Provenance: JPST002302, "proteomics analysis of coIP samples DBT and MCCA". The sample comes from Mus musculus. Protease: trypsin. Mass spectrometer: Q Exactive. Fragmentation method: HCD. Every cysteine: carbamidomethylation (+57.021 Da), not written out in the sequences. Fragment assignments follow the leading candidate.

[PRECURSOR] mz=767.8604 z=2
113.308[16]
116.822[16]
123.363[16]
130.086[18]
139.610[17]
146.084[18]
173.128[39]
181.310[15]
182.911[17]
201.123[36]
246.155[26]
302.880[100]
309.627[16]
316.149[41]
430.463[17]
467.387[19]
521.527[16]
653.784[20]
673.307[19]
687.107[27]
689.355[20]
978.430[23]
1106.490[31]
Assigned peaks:
173.128 → a2
201.123 → b2
246.155 → y2
316.149 → b3
689.355 → y6
978.430 → y8
1106.490 → y9
What it could be: {"SLDIQCEQLSDAR": 0.99}
Elemental formula: C61H103N19O25S
Monoisotopic mass: 1533.7093 Da
Precursor error: -2.0 ppm
Species: Mus musculus